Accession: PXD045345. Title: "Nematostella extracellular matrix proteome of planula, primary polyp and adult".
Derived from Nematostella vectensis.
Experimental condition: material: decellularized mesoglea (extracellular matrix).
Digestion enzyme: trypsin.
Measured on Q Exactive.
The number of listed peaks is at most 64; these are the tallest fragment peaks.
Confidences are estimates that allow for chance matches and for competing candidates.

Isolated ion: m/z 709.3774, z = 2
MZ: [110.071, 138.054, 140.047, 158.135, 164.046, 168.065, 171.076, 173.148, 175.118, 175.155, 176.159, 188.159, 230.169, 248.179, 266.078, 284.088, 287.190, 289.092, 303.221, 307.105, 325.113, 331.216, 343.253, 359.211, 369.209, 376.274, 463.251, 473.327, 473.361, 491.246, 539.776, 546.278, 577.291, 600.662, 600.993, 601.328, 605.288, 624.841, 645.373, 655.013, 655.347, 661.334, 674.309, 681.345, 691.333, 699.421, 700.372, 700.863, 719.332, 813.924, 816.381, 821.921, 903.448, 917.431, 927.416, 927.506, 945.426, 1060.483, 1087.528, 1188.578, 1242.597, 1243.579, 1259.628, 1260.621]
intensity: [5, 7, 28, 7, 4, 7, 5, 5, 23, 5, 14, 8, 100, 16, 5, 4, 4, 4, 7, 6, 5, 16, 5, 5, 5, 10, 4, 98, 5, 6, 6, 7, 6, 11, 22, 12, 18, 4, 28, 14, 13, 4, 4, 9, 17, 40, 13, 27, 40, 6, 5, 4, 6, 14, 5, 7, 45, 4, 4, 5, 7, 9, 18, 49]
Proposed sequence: (tmt)-TC(cam)NNPEPK(tmt)
Posterior probability: 0.99
PTMs: a TMT 6/10/11-plex tag on the N-terminus, carbamidomethylation on C2 and a TMT 6/10/11-plex tag on K8 | Calculated mass: 1416.7437 Da | Cleavages seen: 7 of 7 | Neutral mass: 1416.740 Da | Order taken from the database: none
Assignments: tag ion at 230.17; a1+ at 303.22; b1+ at 331.22; y1+ at 376.27; a2+ at 463.25; y2+ at 473.33; b2+ at 491.25; a3+ at 577.29; b3+ at 605.29; a4+ at 691.33; y4+ at 699.42; parent-H2O++ at 700.37; parent-NH3++ at 700.86; b4+ at 719.33; b5+ at 816.38; a6+ at 917.43; b6-H2O+ at 927.42; y6+ at 927.51; b6+ at 945.43; y7+ at 1087.53